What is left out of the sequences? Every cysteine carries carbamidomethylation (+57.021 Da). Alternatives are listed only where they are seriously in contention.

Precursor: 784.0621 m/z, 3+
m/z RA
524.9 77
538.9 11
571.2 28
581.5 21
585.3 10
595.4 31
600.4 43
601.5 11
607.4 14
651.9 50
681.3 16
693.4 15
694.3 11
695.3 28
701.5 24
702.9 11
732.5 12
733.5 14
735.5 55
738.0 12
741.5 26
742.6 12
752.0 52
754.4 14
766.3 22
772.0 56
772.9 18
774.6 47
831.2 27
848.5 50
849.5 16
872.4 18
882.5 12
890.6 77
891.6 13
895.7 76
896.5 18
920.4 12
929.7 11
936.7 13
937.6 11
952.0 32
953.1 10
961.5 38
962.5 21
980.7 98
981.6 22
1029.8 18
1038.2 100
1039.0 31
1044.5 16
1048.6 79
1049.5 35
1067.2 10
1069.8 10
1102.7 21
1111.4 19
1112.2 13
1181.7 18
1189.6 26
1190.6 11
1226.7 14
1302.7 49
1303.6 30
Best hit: AGFDGIELHGGN[Deamidated]GYLLQEFLAK
Estimated confidence: 0.95
Other contenders: nothing close
Precursor mass error: +0.2 ppm; Matched intensity: 42%; Bonds covered: 14 of 21; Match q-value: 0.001; Protein: NADH:flavin oxidoreductase/NADH oxidase N-terminal domain-containing protein (KP509_34G043100, A0A8T2QKV0); Protein positions: 170-191; Organism: Ceratopteris richardii; Residues the ladder does not order: A1-G2, H9-N12, E18-L20, A21-K22
Peak annotations: y5 = 607.4 | y6 = 735.5 | y7 = 848.5 | y8 = 961.5 | y10 = 1181.7 | y14^2+ = 774.6 | y15^2+ = 831.2 | y16^2+ = 895.7 | y17^2+ = 952.0 | y18^2+ = 980.7 | y19^2+ = 1038.2 | y20^2+ = 1111.4 | b12^2+ = 585.3 | b13 = 1226.7 | b14^2+ = 695.3 | b15^2+ = 752.0 | b17^2+ = 872.4 | b20^2+ = 1067.2 | b21^2+ or y20-H2O^2+ = 1102.7 | y7 isotope = 849.5 | y8 isotope = 962.5

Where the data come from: Taxon: Ceratopteris richardii. Conditions of this sample: run type: fraction series; material: frond extract; extract: native extract, size exclusion chromatography. Proteins were cut into peptides with trypsin. The instrument was Orbitrap Fusion. MS2 resolution: low (0.5 m/z tolerance).